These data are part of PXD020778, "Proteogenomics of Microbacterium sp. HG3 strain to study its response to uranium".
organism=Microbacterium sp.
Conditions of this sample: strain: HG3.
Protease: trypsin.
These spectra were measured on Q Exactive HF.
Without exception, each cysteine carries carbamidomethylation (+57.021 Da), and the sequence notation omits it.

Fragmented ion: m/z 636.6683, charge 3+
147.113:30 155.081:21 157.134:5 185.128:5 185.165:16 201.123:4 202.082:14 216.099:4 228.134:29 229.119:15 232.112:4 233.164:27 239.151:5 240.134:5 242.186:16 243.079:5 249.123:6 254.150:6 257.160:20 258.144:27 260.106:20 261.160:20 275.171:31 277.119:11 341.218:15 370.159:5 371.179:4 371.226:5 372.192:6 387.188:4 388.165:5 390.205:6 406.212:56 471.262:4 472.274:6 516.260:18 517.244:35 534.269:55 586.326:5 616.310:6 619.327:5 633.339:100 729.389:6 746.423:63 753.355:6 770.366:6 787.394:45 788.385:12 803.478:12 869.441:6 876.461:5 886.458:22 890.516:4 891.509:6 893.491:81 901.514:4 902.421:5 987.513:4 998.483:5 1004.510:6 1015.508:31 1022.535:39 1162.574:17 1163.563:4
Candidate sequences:
* LKETNSNVEFLVQMQK (confidence 0.99)
PTMs: none; Molecular formula: C83H138N22O27S; Monoisotopic mass: 1906.9822 Da; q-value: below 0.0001
Matched peaks:
- 147.113: y1
- 201.123: VE-28 internal
- 202.082: NS internal
- 216.099: TN internal
- 228.134: VQ internal
- 229.119: VE internal
- 232.112: QM-28 internal
- 233.164: FL-28 internal
- 242.186: b2
- 249.123: EF-28 internal
- 257.160: y2-18
- 258.144: y2-17
- 260.106: QM internal
- 261.160: FL internal
- 275.171: y2
- 277.119: EF internal
- 341.218: LVQ internal
- 371.226: b3
- 372.192: EFL-18 internal
- 388.165: QMQ internal
- 390.205: EFL internal
- 406.212: y3
- 472.274: b4
- 516.260: y4-18
- 517.244: y4-17
- 534.269: y4
- 616.310: y5-17
- 633.339: y5
- 729.389: y6-17
- 746.423: y6
- 770.366: b7-17
- 787.394: b7
- 869.441: b8-17
- 876.461: y7-17
- 886.458: b8
- 893.491: y7
- 987.513: a9
- 998.483: b9-17
- 1015.508: b9
- 1022.535: y8
- 1162.574: b10